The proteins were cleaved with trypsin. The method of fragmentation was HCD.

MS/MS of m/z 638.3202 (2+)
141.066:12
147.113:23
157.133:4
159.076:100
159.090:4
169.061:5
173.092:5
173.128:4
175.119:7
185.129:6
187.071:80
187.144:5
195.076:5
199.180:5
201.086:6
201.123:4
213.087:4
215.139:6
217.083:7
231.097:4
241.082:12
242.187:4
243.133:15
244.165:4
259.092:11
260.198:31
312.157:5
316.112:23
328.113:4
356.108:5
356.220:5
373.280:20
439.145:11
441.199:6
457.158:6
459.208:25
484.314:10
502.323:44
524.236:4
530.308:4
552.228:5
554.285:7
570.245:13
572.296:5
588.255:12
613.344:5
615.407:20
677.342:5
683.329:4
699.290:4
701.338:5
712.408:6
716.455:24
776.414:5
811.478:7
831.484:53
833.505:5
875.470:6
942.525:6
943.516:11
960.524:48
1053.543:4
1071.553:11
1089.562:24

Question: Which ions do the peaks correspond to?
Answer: 147.113 [y1 +K]; 260.198 [y2 +L]; 373.280 [y3 +I]; 502.323 [y4 +E]; 615.407 [y5 +I]; 716.455 [y6 +T]; 831.484 [y7 +D]; 960.524 [y8 +E]; 1089.562 [y9 +E]; 187.071 [b2 +DA]; 316.112 [b3 +E]; 242.187 [y2-H2O]; 484.314 [y4-H2O]; 1071.553 [y9-H2O]; 572.296 [y10-NH3 2+]; 169.061 [b2-H2O]; 159.076 [a2]; 173.092 [internal AE-CO]; 187.144 [internal TI-CO]; 201.086 [internal AE]; 215.139 [internal TI]; 217.083 [internal DT]; 231.097 [internal EE-CO]; 241.082 [internal EE-H2O]; 243.133 [internal IE]; 259.092 [internal EE]; 356.220 [internal IEI]; 459.208 [internal EDTI]

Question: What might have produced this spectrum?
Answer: DAEEDTIEILK
ID confidence: almost certain, 99%
Next best: none in contention

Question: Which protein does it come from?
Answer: Hydrolase TatD (B9G79_13410, A0A1Z3NAM4, Bdellovibrio bacteriovorus), residues 131 to 141; the same sequence is also encoded elsewhere (other genes: 1).

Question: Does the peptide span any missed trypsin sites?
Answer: No missed cleavages.

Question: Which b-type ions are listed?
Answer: b2 and b3.

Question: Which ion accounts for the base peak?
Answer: The peak at m/z 159.076 is a2: the first 2 residues (DA), charge 1+, minus CO.